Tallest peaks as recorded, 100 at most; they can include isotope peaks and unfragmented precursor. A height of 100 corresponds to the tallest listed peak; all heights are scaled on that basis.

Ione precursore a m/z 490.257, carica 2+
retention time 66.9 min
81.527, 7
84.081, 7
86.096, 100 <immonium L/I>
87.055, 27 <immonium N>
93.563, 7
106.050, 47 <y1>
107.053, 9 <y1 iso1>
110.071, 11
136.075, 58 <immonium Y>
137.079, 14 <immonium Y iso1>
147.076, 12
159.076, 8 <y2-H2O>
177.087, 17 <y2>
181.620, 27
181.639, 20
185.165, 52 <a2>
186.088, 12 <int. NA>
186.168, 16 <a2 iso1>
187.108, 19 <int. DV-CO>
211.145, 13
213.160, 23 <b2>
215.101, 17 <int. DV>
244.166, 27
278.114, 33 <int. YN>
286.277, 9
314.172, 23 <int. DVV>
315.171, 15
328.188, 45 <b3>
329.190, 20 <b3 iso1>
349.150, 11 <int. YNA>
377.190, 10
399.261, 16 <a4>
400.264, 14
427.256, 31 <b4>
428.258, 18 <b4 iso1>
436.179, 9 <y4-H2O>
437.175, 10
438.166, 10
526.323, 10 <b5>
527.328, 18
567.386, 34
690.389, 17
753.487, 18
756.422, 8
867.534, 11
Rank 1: VLDVVYNAS (0.99)
PTMs: none
Chemical formula: C44H70N10O15
Monoisotopic mass: 978.5022 Da
Matched intensity: 68%
Bond coverage: 6 of 8
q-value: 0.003
Taxon: Arabidopsis thaliana
Measured neutral mass: 978.499 Da
Termini: one end was not made by the enzyme
Order taken from the database: V1-L2, Y6-N7

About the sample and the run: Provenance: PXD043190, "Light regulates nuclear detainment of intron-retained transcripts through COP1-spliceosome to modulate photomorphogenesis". Material from Arabidopsis thaliana was analysed. Sample conditions: genotype: DCS1 overexpression (YFP tag); treatment: immunoprecipitation bait DCS1 (YFP tag). Cleaved with trypsin. The measurements used Orbitrap Fusion as the mass spectrometer and HCD for fragmentation.